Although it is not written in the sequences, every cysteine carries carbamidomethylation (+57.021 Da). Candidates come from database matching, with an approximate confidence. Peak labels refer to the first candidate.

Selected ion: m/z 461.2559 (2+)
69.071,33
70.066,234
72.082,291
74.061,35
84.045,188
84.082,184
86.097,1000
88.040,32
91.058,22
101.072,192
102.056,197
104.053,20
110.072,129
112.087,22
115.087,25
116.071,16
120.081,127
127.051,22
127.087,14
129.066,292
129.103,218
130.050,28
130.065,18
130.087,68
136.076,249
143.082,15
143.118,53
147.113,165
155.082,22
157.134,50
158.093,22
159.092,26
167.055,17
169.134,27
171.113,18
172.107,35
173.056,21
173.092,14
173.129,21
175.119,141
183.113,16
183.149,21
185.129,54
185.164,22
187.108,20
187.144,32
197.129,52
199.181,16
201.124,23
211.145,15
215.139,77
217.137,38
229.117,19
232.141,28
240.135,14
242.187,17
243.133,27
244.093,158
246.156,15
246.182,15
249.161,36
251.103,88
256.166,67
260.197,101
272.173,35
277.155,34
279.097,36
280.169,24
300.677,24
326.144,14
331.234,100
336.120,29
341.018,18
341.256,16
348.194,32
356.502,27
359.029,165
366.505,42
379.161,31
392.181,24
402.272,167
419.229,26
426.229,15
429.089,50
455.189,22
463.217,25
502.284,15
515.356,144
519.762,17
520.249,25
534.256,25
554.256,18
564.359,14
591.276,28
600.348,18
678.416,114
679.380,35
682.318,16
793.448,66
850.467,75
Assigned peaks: 147.113 = y1+, 260.197 = y2+, 331.234 = y3+, 402.272 = y4+, 515.356 = y5+, 678.416 = y6+, 793.448 = y7+, 850.467 = y8+, 129.066 = b2+, 244.093 = b3+, 591.276 = b6+, 129.103 = y1-H2O+, 130.087 = y1-NH3+, 242.187 = y2-H2O+, 101.072 = a2+, 115.087 = AA-CO internal, 143.082 = AA internal, 157.134 = LA-CO internal, 173.056 = GD internal, 185.129 = LA internal, 249.161 = YL-CO internal, 251.103 = DY-CO internal, 256.166 = LAA internal, 277.155 = YL internal, 279.097 = DY internal, 336.120 = GDY internal, 348.194 = YLA internal, 392.181 = DYL internal, 419.229 = YLAA internal, 463.217 = DYLA internal, 84.082 = Imm-K-NH3, 86.097 = Imm-L/I, 88.040 = Imm-D, 136.076 = Imm-Y
Top candidate: AGDYLAALK - 99%
Modified residues: none; Calculated mass: 920.4967 Da; Precursor error: +0.6 ppm; Backbone bonds with an ion: 8 of 8; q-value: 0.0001

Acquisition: Material from Moorella thermoacetica ATCC 39073 was analysed. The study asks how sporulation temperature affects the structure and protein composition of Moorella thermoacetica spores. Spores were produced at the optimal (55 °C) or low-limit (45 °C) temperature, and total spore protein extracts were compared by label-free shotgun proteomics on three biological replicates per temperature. Experimental condition: strain: ATCC 39073; material: spores; treatment: sporulation at 55 °C; medium: meat liver agar; extract: total spore protein extract. enzyme=trypsin. MS/MS on Exactive Plus, fragmentation by HCD.